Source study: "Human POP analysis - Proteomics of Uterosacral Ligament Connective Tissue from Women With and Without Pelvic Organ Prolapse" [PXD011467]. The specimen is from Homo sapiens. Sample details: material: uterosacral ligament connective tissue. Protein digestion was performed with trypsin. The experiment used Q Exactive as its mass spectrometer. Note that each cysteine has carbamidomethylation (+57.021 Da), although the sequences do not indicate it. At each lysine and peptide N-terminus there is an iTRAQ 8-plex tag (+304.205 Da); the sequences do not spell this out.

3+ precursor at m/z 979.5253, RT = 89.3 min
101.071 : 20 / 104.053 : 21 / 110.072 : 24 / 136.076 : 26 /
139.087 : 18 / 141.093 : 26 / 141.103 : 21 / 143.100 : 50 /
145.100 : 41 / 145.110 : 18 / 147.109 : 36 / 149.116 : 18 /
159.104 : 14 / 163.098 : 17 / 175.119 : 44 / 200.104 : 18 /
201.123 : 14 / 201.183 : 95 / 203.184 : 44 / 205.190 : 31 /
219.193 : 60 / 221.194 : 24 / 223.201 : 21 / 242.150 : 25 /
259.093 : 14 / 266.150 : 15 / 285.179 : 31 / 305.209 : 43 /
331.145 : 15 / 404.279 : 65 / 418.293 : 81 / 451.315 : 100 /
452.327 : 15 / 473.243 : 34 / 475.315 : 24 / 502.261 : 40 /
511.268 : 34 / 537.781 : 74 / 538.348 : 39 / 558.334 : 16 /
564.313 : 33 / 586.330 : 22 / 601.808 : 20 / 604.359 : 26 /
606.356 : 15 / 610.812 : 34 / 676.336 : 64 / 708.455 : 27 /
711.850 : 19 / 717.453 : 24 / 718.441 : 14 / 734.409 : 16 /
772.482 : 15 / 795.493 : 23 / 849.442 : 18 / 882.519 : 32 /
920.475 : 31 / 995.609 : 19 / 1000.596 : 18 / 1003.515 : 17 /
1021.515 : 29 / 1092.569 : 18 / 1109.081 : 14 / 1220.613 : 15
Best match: VAMQDATAQMAMLQFISSGLSK
Confidence: 99%
Explained intensity: 30%; From protein: Aconitate hydratase, mitochondrial (ACO2, Q99798); Order not shown by the fragments: M10-F15, G19-L20
Ion assignments: 451.315 y1, 404.279 b1, 305.209 intact tag, 538.348 y2, 882.519 y6, 920.475 b6, 1021.515 b7, 708.455 y4, 475.315 b2, 795.493 y5, 104.053 imm. M, 101.071 imm. Q, 995.609 y7, 1092.569 b8, 849.442 b5, 1003.515 b7-H2O, 734.409 b4, 331.145 internal-AMQ, 606.356 b3, 1220.613 b9